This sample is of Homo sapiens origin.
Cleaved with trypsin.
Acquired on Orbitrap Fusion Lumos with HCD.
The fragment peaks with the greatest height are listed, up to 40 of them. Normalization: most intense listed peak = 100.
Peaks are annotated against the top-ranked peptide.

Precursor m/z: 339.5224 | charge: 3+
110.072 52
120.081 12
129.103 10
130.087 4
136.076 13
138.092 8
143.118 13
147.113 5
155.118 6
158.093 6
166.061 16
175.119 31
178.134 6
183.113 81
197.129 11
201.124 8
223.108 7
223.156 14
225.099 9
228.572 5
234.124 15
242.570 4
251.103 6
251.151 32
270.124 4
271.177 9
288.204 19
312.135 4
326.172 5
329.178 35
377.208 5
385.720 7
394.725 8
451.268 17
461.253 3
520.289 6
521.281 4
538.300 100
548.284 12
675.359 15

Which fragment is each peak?
110.072 = imm(H), 136.076 = imm(Y), 158.093 = y1-NH3, 175.119 = y1, 201.124 = a2, 223.108 = int(SY-CO), 223.156 = int(LH-CO), 225.099 = int(HS), 251.103 = int(SY), 251.151 = int(LH), 271.177 = y2-NH3, 288.204 = y2, 329.178 = y5-H2O^2, 385.720 = y6-H2O^2, 394.725 = y6^2, 451.268 = y3, 461.253 = b4-H2O, 520.289 = y4-H2O, 538.300 = y4, 548.284 = b5-H2O, 675.359 = y5

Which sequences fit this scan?
EVLHSYLR 0.99

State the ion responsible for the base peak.
The peak at m/z 538.300 is assigned to y4, which represents the last 4 residues (SYLR), charge 1+.

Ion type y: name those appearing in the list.
y1, y2, y3, y4, y5 and y6.

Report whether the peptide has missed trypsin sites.
No missed cleavages.